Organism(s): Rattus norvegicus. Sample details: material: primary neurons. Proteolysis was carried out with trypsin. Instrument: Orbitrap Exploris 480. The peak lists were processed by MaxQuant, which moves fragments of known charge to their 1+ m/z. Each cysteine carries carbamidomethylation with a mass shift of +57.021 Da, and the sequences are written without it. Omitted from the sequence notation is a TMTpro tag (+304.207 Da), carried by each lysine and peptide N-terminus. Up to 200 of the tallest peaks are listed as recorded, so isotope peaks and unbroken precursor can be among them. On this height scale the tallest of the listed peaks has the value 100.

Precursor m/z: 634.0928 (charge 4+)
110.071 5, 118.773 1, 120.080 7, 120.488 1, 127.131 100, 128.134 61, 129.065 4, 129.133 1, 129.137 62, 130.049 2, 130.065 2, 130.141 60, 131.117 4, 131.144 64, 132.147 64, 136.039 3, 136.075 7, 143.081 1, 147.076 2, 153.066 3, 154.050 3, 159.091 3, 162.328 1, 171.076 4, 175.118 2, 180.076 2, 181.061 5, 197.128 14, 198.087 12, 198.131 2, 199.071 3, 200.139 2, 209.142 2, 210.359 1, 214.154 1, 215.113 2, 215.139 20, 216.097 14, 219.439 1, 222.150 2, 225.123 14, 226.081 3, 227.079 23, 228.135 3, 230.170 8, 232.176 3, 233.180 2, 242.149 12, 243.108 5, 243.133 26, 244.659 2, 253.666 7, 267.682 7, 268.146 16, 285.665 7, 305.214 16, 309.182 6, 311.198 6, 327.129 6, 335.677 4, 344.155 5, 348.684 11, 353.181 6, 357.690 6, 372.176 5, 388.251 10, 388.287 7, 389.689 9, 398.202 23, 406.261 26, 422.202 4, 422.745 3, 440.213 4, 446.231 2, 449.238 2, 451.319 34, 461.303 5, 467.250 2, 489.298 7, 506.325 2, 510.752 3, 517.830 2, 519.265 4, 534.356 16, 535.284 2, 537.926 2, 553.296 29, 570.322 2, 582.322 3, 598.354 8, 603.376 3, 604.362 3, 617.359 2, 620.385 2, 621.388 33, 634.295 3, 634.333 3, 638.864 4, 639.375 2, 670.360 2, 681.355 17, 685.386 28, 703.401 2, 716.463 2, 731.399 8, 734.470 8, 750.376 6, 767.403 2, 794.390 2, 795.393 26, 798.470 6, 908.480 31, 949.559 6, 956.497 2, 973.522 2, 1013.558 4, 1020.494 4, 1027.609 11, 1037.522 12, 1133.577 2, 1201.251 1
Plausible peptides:
  TM[+15.9949]QNLEIELQSQLSM[+15.9949]K - near certain, 99%
Modified residues: oxidation on M2 and oxidation on M15
Calculated monoisotopic mass: 2532.3425 Da
Mass error: -0.1 ppm
Cleavages seen: 11 of 15
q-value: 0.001
Annotated peaks:
  127.131 tag reporter
  132.147 tag reporter
  131.144 tag reporter
  129.137 tag reporter
  128.134 tag reporter
  130.141 tag reporter
  451.319 y(1)
  621.388 y(3)-CH4SO
  908.480 b(5)
  553.296 b(2)
  685.386 y(3)
  795.393 b(4)
  406.261 b(1)
  681.355 b(3)
  534.356 y(2)-CH4SO
  305.214 tag ion
  1037.522 b(6)
  598.354 y(2)
  731.399 b(4)-CH4SO
  734.470 y(4)-CH4SO
  489.298 b(2)-CH4SO
  949.559 y(6)-CH4SO
  798.470 y(4)
  372.176 internal-EIE
  344.155 internal-QSQ
  1013.558 y(6)
  1020.494 b(6)-NH3
  973.522 b(6)-CH4SO
  535.284 b(2)-H2O
  617.359 b(3)-CH4SO
  767.403 a(4)
  1133.577 b(7)-NH3
  129.133 tag reporter